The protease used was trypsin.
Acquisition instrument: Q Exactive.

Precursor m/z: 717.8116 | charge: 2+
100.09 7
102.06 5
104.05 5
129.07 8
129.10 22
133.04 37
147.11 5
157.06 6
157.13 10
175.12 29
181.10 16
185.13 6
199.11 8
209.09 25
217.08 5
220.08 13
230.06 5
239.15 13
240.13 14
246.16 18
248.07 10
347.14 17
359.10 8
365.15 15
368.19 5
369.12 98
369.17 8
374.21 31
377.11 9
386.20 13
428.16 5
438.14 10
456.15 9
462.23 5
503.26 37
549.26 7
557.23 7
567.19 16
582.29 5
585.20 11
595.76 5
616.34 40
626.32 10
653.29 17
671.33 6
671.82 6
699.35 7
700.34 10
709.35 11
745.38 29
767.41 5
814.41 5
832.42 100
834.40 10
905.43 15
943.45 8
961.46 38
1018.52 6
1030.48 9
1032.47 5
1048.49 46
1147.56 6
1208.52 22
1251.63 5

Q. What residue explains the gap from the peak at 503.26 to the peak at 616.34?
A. Subtraction gives 113.08, which matches the residue mass of leucine or isoleucine (L/I) (113.08).

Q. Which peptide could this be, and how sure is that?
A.
* EPC(cam)SESELEQAR, 99%

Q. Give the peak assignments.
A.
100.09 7 unassigned
102.06 5 a1
104.05 5 unassigned
129.07 8 unassigned
129.10 22 unassigned
133.04 37 imm. C(cam)
147.11 5 unassigned
157.06 6 unassigned
157.13 10 unassigned
175.12 29 y1
181.10 16 unassigned
185.13 6 unassigned
199.11 8 a2
209.09 25 b2-H2O
217.08 5 SE internal
220.08 13 C(cam)S-CO internal
230.06 5 C(cam)S-H2O internal
239.15 13 unassigned
240.13 14 unassigned
246.16 18 y2
248.07 10 C(cam)S internal
347.14 17 unassigned
359.10 8 C(cam)SE-H2O internal
365.15 15 unassigned
368.19 5 unassigned
369.12 98 b3-H2O
369.17 8 unassigned
374.21 31 y3
377.11 9 C(cam)SE internal
386.20 13 unassigned
428.16 5 unassigned
438.14 10 unassigned
456.15 9 b4-H2O
462.23 5 unassigned
503.26 37 y4
549.26 7 unassigned
557.23 7 unassigned
567.19 16 unassigned
582.29 5 unassigned
585.20 11 b5-H2O
595.76 5 y10-H2O^2
616.34 40 y5
626.32 10 unassigned
653.29 17 y11^2
671.33 6 unassigned
671.82 6 unassigned
699.35 7 unassigned
700.34 10 unassigned
709.35 11 unassigned
745.38 29 y6
767.41 5 unassigned
814.41 5 y7-H2O
832.42 100 y7
834.40 10 unassigned
905.43 15 unassigned
943.45 8 y8-H2O
961.46 38 y8
1018.52 6 unassigned
1030.48 9 y9-H2O
1032.47 5 unassigned
1048.49 46 y9
1147.56 6 unassigned
1208.52 22 y10
1251.63 5 unassigned

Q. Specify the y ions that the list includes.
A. y1, y2, y3, y4, y5, y6, y7, y8, y9, y10 and y11.